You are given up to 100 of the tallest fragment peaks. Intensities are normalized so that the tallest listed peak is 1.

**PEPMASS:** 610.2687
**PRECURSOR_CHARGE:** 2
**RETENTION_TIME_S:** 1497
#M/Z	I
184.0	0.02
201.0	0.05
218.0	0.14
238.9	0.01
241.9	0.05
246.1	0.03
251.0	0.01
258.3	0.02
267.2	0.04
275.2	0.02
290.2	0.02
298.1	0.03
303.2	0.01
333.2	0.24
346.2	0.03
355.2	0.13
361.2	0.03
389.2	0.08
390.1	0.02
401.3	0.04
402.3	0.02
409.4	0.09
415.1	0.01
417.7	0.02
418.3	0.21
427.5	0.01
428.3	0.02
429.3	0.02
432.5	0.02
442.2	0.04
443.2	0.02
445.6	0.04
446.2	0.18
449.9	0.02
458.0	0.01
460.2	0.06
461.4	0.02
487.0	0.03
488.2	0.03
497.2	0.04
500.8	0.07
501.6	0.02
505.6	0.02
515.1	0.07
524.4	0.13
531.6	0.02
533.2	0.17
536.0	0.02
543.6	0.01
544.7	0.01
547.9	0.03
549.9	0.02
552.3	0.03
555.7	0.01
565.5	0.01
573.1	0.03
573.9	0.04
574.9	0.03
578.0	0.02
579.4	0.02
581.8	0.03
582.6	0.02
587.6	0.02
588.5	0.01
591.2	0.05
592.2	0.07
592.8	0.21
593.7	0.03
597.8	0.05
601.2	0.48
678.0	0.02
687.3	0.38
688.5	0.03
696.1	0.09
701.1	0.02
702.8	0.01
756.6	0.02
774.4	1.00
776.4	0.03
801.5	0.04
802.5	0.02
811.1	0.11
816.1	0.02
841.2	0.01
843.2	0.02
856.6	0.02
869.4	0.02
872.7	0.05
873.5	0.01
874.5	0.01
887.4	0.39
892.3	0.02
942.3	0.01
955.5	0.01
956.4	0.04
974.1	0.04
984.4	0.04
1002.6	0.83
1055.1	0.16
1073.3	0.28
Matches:
1. GC[Carbamidomethyl]DLSYDYVK, probability 0.99
Modified residues: carbamidomethylation on C2 | Monoisotopic mass: 1218.5227 Da | Bonds covered: 9 of 9 | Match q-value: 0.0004 | Protein match: Arginine biosynthesis bifunctional protein ArgJ (argJ, A0ABY6HDT3) | Location: 391-400 | Species: Acetobacterium wieringae | Measured neutral mass: 1218.523 Da | Peptide ends: one end was not made by the enzyme
Peak assignments:
y2	246.1
y3	409.4
y4	524.4
y5	687.3
y6	774.4
y7	887.4
y8	1002.6
y9++	581.8
b2	218.0
b3	333.2
b4	446.2
b5	533.2
b6	696.1
b7	811.1
b9	1073.3
y7-H2O	869.4
y8-H2O	984.4
b5-H2O	515.1
b8-H2O	956.4
a4	418.3
parent-H2O++	601.2

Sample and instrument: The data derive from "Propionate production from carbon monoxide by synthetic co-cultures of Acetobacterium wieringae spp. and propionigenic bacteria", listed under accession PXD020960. Species in the dataset: Acetobacterium wieringae and Anaerotignum neopropionicum DSM 3847. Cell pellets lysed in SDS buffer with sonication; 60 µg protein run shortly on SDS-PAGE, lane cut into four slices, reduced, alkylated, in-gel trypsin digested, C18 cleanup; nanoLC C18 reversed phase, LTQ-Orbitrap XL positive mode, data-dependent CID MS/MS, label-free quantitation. Sample conditions: strain: Acetobacterium wieringae strain JM + Anaerotignum neopropionicum DSM 3847; material: cell pellet; treatment: carbon monoxide with 20 mM acetate; medium: basal medium with 1 mM formate, 0.1 g/L yeast extract, 20 mM acetate, CO/N2/CO2 (50:30:20) headspace; time: day 15; extract: SDS lysate, in-gel trypsin digest; fraction: gel slice 3. The proteins were cleaved with trypsin. Fragmentation method: CID. Low-resolution MS/MS; allow 0.5 m/z on fragment masses.